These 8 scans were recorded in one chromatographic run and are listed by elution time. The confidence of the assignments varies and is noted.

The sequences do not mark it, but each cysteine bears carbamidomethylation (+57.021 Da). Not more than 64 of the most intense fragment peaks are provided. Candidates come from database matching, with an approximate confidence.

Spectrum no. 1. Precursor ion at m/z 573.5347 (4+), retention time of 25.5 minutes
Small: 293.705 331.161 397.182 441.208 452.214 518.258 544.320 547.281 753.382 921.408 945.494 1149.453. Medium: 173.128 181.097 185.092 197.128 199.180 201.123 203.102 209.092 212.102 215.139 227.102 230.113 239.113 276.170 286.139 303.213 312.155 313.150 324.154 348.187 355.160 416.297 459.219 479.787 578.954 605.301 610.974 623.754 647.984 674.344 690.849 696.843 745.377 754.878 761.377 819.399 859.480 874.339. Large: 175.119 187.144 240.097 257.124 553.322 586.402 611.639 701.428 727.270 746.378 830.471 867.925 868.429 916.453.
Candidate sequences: {"TTQQPPEQCDFKEN[+0.9840]GLLKR via the M+1 peak": 0.90}
Molecular formula: C97H156N28O34S
From protein: Cathelicidin-1 (CATHL1, P22226)
Assignments: 586.402 [y_5], 175.119 [y_1], 830.471 [y_7], 868.429 [y_14^2 isotope], 701.428 [y_6], 727.270 [internal PPEQCD], 553.322 [y_9^2], 867.925 [y_14^2], 916.453 [y_15^2], 257.124 [internal QQ], 578.954 [y_14^3], 203.102 [b_2], 185.092 [b_2-18], 313.150 [b_3-18], 690.849 [y_11^2], 230.113 [internal TQ], 459.219 [b_4], 819.399 [y_13^2], 227.102 [internal PE], 416.297 [y_3], 209.092 [internal PE-18], 212.102 [internal TQ-18], 355.160 [internal PEQ], 754.878 [y_12^2], 286.139 [internal N[+0.9840]GL], 479.787 [y_8^2], 276.170 [internal FK], 303.213 [y_2], 324.154 [internal PPE], 293.705 [y_5^2], 331.161 [b_3], 544.320 [y_9-18^2], 441.208 [b_4-18], 452.214 [internal QPPE]

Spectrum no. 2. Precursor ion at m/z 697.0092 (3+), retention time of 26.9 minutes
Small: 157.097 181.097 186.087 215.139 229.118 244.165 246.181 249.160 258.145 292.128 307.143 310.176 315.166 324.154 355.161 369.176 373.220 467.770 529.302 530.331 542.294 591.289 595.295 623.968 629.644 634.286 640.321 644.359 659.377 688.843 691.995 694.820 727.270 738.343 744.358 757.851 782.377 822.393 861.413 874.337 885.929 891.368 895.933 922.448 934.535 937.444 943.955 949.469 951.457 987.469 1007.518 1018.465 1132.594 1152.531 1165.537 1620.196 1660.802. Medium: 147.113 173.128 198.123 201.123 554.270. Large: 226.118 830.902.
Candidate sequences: {"TTPQPPEQCDFKENGLVK via the M+1 peak": 0.90}
Molecular formula: C90H142N24O31S
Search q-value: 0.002
Assignments: 830.902 [y_14^2], 147.113 [y_1], 782.377 [y_13^2], 822.393 [y_14-17^2], 246.181 [y_2], 727.270 [internal PPEQCD], 1660.802 [y_14], 467.770 [y_8^2], 934.535 [y_8], 659.377 [y_6], 885.929 [y_15-18^2], 530.331 [y_5], 861.413 [b_8-18], 324.154 [internal PPE], 355.161 [internal PEQ]

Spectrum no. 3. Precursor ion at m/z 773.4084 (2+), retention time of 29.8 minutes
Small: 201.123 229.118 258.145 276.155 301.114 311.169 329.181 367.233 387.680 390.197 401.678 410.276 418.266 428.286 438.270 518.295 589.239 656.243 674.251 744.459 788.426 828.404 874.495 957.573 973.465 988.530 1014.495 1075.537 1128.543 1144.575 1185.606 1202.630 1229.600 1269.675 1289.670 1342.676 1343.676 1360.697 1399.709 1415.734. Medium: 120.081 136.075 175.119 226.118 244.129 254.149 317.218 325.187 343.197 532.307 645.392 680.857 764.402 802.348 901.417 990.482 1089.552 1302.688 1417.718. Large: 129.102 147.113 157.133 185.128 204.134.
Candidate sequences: {"KN[+0.9840]GGACNVVINTLGK": 0.99}
Molecular formula: C64H112N20O22S
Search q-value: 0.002
From protein: Polymeric immunoglobulin receptor (PIGR, P81265)
Assignments: 129.102 [y_1-18], 147.113 [y_1], 204.134 [y_2], 317.218 [y_3], 226.118 [b_2-18], 244.129 [b_2], 532.307 [y_5], 645.392 [y_6], 901.417 [b_9], 1302.688 [y_13], 764.402 [parent-18^2], 802.348 [b_8], 1417.718 [y_14], 418.266 [y_4], 1014.495 [b_10], 1128.543 [b_11], 744.459 [y_7], 329.181 [internal INT], 1399.709 [b_14], 311.169 [internal INT-18], 1229.600 [b_12], 401.678 [b_8^2], 589.239 [b_6], 1342.676 [b_13], 957.573 [y_9], 301.114 [internal N[+0.9840]GGA]

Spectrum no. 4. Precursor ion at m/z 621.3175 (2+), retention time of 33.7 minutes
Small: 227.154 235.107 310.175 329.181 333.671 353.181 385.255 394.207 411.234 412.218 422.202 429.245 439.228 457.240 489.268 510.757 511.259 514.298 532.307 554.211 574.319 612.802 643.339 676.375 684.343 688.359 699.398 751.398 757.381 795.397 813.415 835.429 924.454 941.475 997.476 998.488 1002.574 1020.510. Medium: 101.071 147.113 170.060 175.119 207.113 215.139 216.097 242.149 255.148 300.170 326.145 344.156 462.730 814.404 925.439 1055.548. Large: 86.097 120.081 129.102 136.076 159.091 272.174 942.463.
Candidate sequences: {"WLQGNQ[+0.9840]ELPR": 0.95, "WLQGN[+0.9840]QELPR": 0.05}
These differ only in where the modification sits.
Molecular formula: C55H84N16O17
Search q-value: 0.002
Assignments (best match): 86.097 [imm L/I], 272.174 [y_2], 159.091 [imm W], 942.463 [y_8], 814.404 [y_7], 101.071 [imm Q], 175.119 [y_1], 925.439 [y_8-17], 242.149 [internal LQ], 462.730 [y_8-18^2], 300.170 [b_2], 1055.548 [y_9], 385.255 [y_3], 514.298 [y_4], 924.454 [y_8-18], 757.381 [y_6], 612.802 [parent-17^2], 643.339 [y_5]

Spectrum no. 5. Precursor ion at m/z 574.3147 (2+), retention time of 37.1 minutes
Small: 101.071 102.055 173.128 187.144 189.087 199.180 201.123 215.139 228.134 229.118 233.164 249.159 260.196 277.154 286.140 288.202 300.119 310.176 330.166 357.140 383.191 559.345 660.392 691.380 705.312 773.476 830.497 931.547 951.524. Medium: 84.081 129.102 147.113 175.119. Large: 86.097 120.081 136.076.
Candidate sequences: {"TDTGLTQ[+0.9840]GLLK": 0.95}
Molecular formula: C49H86N12O19
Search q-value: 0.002
From protein: Ropporin-1-like protein (ROPN1L, Q3T024)
Assignments: 86.097 [imm L/I], 129.102 [y_1-18], 84.081 [imm K-17], 147.113 [y_1], 215.139 [internal LT], 189.087 [a_2], 660.392 [y_6], 187.144 [internal LT-28], 260.196 [y_2], 830.497 [y_8], 931.547 [y_9], 300.119 [b_3-18], 773.476 [y_7], 357.140 [b_4-18], 559.345 [y_5]

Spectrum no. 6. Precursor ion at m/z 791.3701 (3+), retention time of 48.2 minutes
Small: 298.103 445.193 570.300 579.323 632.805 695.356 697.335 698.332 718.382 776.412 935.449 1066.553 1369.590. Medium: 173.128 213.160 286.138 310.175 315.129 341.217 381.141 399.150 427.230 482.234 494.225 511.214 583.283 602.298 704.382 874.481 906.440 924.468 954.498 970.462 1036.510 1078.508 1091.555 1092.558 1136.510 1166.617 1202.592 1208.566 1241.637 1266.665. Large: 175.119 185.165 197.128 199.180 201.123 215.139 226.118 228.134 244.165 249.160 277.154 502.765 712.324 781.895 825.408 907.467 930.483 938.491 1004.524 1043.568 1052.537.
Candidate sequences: {"DKGLTCFN[+0.9840]SEQSPPLCLNYK": 0.55, "DKGLTCFNSEQSPPLCLNYK via the M+1 peak": 0.20, "DKGLTCFNSEQ[+0.9840]SPPLCLNYK": 0.15}
Either deamidation, or the instrument picked a heavier isotope.
From protein: Mucin-5B (MUC5B, F2FB42)
Assignments (best match): 502.765 [y_8^2], 1004.524 [y_8], 907.467 [y_7], 226.118 [b_2-18], 310.175 [y_2], 1202.592 [y_10-17], 1092.558 [y_9 isotope], 1091.555 [y_9], 697.335 [y_5], 695.356 [internal PPLCLN]

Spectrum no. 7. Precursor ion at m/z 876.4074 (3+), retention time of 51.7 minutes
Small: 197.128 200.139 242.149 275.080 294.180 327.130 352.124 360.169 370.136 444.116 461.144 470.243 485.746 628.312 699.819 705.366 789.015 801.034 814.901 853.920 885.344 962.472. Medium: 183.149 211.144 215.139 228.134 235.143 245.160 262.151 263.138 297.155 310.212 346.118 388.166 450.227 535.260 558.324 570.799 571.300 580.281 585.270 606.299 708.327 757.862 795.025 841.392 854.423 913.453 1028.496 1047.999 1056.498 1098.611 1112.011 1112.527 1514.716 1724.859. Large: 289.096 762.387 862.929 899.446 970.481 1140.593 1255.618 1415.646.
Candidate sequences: {"GGICQGDGGTPLVCN[+0.9840]GLAHGVASWSR": 0.99}
Molecular formula: C109H171N35O37S2
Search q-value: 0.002
From protein: Azurocidin (AZU1, A0AAA9RU90)
Assignments: 862.929 [y_16^2], 1415.646 [y_13], 762.387 [y_7], 1140.593 [y_11], 970.481 [y_9], 289.096 [internal CQ], 899.446 [y_8], 1255.618 [y_12], 228.134 [b_3], 1056.498 [y_21^2], 708.327 [y_13^2], 211.144 [internal PL], 1514.716 [y_14], 757.862 [y_14^2], 606.299 [y_5], 183.149 [internal PL-28], 1724.859 [y_16], 535.260 [y_4], 388.166 [b_4], 571.300 [y_11^2 isotope], 585.270 [internal PLVCN[+0.9840]], 1112.011 [y_22-17^2], 570.799 [y_11^2], 450.227 [y_8^2], 310.212 [internal PLV], 913.453 [y_17^2], 854.423 [y_16-17^2], 262.151 [y_2], 346.118 [internal CQG], 200.139 [a_3], 628.312 [y_12^2], 470.243 [internal PLVC], 699.819 [y_13-17^2], 360.169 [a_4], 242.149 [internal GLA], 853.920 [y_16-18^2], 885.344 [b_10-18], 461.144 [internal CQGD], 485.746 [y_9^2], 705.366 [y_6]

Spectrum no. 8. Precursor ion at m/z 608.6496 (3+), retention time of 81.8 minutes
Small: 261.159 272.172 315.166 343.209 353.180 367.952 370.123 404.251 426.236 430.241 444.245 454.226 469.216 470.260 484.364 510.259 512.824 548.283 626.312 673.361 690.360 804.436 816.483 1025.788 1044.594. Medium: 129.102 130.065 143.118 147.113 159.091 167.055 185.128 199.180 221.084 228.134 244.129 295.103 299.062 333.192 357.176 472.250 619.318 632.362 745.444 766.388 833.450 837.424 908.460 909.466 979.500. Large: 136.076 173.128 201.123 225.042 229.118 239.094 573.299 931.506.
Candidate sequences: {"TVSGVVEATAAAFANTWK via the M+1 peak": 0.99}
Molecular formula: C82H127N21O26
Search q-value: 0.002
From protein: Mucin-5B (MUC5B, F2FB42)
Assignments: 173.128 [a_2], 201.123 [b_2], 837.424 [y_7], 766.388 [y_6], 244.129 [internal VSG], 619.318 [y_5], 909.466 [y_8 isotope], 908.460 [y_8], 147.113 [y_1], 159.091 [imm W], 979.500 [y_9], 129.102 [y_1-18], 333.192 [y_2], 548.283 [y_4], 426.236 [b_5-18], 315.166 [internal ATAA], 444.245 [b_5]

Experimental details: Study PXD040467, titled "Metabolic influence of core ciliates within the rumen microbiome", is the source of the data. Taxonomy: Bos taurus. Sample conditions: material: rumen fluid; extract: SDS lysate, in-gel tryptic digest. Proteolytic enzyme: trypsin. Analysis was carried out on Q Exactive HF.